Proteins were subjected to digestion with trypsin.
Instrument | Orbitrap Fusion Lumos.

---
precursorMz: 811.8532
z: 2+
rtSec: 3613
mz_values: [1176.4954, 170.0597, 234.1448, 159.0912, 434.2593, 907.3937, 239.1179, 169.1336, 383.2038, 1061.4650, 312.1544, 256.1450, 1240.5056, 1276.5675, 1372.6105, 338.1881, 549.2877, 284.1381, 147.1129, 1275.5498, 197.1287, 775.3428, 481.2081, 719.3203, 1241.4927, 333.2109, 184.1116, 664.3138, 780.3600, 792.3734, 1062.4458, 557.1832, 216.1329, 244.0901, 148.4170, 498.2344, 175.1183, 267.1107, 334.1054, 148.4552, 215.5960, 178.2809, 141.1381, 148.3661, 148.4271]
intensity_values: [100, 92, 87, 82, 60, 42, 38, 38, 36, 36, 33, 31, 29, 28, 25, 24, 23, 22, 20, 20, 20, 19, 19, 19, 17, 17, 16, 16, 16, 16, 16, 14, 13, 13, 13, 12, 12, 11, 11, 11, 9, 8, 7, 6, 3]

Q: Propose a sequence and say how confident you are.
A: WPVDAM[Oxidation]DQDDTVSK, 0.99

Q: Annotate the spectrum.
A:
ion	m/z
y1+	147.1129
imm(W)	159.0912
internal PV-CO	169.1336
internal PV	197.1287
y2-H2O+	216.1329
y2+	234.1448
a2+	256.1450
b2+	284.1381
internal PVD	312.1544
y3+	333.2109
internal DAM[Oxidation]	334.1054
b3+	383.2038
y4+	434.2593
b4+	498.2344
y5+	549.2877
y6+	664.3138
y7-NH3+	775.3428
y7+	792.3734
y8+	907.3937
y11-CH4SO+	1176.4954
y11+	1240.5056

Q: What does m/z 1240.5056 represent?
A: The signal at m/z 1240.5056 corresponds to y11+, namely the last 11 residues (DAMDQDDTVSK), charge 1+.

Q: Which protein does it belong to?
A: Malic enzyme (g.35329, A0A1B6FNU9, Cuerna arida), residues 386 to 399.

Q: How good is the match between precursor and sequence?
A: Calculated m/z 811.8538 implies an error of -0.7 ppm.

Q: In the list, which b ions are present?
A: b2, b3 and b4.